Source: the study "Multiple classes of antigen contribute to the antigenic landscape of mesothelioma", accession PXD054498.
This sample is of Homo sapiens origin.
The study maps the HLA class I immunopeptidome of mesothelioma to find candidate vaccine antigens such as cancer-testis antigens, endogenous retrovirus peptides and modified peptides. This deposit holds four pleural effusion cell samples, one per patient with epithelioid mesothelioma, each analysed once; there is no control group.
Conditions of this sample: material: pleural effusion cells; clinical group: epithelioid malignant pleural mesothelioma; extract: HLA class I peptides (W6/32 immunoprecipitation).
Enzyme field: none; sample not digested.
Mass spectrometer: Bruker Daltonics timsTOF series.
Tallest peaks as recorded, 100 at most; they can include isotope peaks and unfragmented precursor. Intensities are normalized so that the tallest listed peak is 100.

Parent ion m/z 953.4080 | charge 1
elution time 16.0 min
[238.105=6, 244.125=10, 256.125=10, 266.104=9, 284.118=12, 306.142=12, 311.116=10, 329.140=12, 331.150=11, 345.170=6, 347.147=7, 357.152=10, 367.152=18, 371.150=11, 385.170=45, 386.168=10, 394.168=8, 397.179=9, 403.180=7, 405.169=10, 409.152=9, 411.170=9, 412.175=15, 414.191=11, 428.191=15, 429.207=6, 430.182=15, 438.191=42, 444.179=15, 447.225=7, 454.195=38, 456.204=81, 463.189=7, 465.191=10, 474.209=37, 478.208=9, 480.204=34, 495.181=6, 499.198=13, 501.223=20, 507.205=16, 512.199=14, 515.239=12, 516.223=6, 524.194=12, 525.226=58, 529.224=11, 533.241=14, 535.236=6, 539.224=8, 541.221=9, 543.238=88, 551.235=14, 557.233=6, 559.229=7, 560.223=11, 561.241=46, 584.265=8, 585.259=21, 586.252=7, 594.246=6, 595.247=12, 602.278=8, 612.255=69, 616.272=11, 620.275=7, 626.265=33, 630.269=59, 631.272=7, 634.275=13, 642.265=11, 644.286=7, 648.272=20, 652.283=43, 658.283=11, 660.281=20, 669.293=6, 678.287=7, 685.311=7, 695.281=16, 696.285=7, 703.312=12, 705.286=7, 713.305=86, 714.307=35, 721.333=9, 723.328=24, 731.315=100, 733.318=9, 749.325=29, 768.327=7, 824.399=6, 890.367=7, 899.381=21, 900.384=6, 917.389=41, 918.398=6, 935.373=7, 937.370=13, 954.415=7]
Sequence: ETATASSTW, high, 98%
Monoisotopic mass: 952.4138 Da
Share of listed intensity explained: 41%
From protein: Nuclear receptor-binding factor 2 (NRBF2, Q96F24)
Fragment matches:
- 731.32: b(8)-H2O
- 543.24: b(6)-H2O
- 456.20: b(5)-H2O
- 630.27: b(7)-H2O
- 561.24: b(6)
- 385.17: b(4)-H2O
- 652.28: y(6)
- 474.21: b(5)
- 480.20: y(4)
- 749.33: b(8)
- 723.33: y(7)
- 648.27: b(7)
- 551.24: y(5)
- 533.24: y(5)-H2O
- 634.28: y(6)-H2O
- 306.14: y(2)
- 244.13: ATA internal
- 386.17: b(4)-H2O isotope
- 721.33: a(8)
- 705.29: y(7)-H2O
- 631.27: b(7)-H2O isotope
- 935.37: parent-H2O
- 347.15: TASS internal
- 403.18: b(4)
- 620.28: a(7)
- 824.40: y(8)
- 345.17: TATA internal